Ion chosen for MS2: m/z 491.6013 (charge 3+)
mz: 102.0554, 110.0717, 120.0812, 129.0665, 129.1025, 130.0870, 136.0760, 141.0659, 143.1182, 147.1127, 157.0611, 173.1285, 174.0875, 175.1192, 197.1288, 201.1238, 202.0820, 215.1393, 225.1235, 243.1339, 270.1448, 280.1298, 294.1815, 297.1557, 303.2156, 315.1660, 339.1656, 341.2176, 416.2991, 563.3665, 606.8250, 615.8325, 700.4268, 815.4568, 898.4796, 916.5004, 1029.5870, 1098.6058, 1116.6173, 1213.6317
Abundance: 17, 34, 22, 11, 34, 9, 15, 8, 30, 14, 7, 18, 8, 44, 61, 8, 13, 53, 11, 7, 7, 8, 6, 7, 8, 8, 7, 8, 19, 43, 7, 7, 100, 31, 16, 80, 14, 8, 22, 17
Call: ELNSLTDHFIKR
Match confidence: almost certain, 99%
Chemical formula: C65H105N19O20
Calculated mass: 1471.7783 Da
Precursor mass error: +2.5 ppm
Cleavages seen: 10 of 11
Labelled peaks: 102.0554 a1, 110.0717 imm(H), 120.0812 imm(F), 173.1285 int SL-28, 174.0875 int NS-28, 175.1192 y1, 201.1238 int SL, 202.0820 int NS, 215.1393 a2, 225.1235 b2-18, 243.1339 b2, 297.1557 int LNS-18, 303.2156 y2, 315.1660 int LNS, 339.1656 b3-18, 416.2991 y3, 563.3665 y4, 606.8250 y10-18(2+), 615.8325 y10(2+), 700.4268 y5, 815.4568 y6, 916.5004 y7, 1029.5870 y8, 1098.6058 y9-18, 1116.6173 y9, 1213.6317 y10-17

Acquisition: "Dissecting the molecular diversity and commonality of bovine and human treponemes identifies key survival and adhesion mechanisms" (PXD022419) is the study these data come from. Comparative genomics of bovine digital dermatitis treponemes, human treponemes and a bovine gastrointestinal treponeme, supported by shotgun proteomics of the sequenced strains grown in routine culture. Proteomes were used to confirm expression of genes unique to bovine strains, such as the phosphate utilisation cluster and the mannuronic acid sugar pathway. The sample: organism: Treponema pedis; material: cell pellet. Cleaved with trypsin. These spectra were measured on Q Exactive.